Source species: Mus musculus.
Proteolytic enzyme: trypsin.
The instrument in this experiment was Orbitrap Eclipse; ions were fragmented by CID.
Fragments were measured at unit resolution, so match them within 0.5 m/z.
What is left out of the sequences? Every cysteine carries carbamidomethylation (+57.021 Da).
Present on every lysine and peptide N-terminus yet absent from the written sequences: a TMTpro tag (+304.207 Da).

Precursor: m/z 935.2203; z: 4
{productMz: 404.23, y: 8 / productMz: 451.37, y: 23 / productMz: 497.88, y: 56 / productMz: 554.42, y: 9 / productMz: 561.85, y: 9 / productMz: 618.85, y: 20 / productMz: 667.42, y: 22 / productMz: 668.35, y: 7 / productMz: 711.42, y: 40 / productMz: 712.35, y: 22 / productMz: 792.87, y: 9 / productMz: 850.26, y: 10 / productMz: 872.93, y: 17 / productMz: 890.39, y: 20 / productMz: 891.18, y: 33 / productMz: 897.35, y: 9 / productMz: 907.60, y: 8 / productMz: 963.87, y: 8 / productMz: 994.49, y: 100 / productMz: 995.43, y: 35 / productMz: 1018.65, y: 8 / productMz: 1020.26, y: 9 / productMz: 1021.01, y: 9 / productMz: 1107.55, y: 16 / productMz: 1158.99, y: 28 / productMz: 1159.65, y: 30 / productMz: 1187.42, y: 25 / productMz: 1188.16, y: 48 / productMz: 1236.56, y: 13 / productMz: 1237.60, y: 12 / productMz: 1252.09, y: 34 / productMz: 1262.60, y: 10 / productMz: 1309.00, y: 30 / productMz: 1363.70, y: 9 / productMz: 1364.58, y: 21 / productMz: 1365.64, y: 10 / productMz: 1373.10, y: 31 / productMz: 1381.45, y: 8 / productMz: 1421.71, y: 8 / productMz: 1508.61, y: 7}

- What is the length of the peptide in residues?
  27 residues.

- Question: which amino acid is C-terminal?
  K, lysine.

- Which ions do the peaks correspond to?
  b1 404.23; y1 451.37; y6^2 or b6^2 497.88; b7^2 554.42; y7^2 561.85; b8^2 618.85; y3 667.42; y3 M+1 668.35; b10^2 711.42; y12^2 850.26; b13^2 890.39; y5 897.35; b14^2 963.87; y6 or b6 994.49; b15^2 1020.26; b7 1107.55; y17^2 1158.99; y18^2 1187.42; b8 1236.56; b8 M+1 1237.60; y19^2 1252.09; b20^2 1309.00; b21-18^2 or y21-18^2 1363.70; b9 1364.58; b9 M+1 1365.64; y21^2 or b21^2 1373.10; b10 1421.71

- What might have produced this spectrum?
  * VLTCTDLEQGPNFFLDFENAQPTESEK 99%

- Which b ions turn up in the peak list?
  b1, b7, b8, b9, b10, b13, b14, b15 and b20.

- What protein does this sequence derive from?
  CYFIP-related Rac1 interactor B (Cyrib, Q921M7), residues 7 to 33.

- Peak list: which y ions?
  y1, y3, y5, y7, y12, y17, y18 and y19.

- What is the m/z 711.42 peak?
  m/z 711.42 corresponds to b10^2, i.e. the first 10 residues (VLTCTDLEQG), charge 2+.